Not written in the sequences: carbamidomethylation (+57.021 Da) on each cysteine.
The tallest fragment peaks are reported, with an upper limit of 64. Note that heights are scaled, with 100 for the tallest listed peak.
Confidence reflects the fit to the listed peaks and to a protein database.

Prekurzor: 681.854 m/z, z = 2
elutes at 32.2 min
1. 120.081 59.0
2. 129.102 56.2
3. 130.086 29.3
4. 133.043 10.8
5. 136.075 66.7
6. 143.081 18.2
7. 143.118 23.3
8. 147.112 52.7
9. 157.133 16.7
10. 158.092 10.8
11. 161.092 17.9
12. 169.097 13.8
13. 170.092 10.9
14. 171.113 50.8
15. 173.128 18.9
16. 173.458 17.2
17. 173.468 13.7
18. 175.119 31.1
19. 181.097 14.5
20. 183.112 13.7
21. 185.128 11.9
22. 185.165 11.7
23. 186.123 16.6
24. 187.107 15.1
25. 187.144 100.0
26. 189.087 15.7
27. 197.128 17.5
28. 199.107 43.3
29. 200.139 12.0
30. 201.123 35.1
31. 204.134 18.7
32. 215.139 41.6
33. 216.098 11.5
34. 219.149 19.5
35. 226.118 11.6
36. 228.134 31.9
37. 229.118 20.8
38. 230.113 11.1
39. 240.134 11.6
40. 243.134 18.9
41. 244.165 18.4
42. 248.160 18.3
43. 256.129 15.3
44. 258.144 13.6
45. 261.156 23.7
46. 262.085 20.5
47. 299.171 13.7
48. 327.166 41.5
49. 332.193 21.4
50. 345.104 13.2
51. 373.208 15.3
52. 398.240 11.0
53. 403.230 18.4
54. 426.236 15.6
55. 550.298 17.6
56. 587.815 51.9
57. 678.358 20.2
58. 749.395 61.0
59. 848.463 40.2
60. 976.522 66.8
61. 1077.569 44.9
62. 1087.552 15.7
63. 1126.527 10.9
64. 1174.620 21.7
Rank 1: STPTGAVAQFAAGGK, 0.99
Modifications: none
Chemical formula: C59H95N17O20
Calculated monoisotopic mass: 1361.6939 Da
Bond coverage: 12 of 14
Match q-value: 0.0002
Measured neutral mass: 1361.693 Da
Order taken from the database: S1-T2, G5-A6
Ions assigned:
mz,ion
120.081,imm F
129.102,y1-18
130.086,y1-17
147.112,y1
161.092,a2
186.123,y2-18
187.107,y2-17
189.087,b2
204.134,y2
228.134,internal GAV
230.113,internal TGA
256.129,internal PTG
258.144,a3
261.156,y3
299.171,internal VAQ
327.166,internal PTGA
332.193,y4
403.230,y5
426.236,internal PTGAV
550.298,y6
587.815,y13^2
678.358,y7
749.395,y8
848.463,y9
976.522,y11
1077.569,y12
1174.620,y13

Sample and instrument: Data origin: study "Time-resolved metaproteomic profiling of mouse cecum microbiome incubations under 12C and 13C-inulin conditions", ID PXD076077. Cecal microbial cells incubated anaerobically at 37 °C in 10-fold diluted Gifu medium with 4 g/l inulin or U-13C-inulin; proteins trypsin-digested; label-free DDA LC-MS/MS on Orbitrap Fusion. Enzyme: trypsin. These are HCD spectra acquired on Orbitrap Fusion.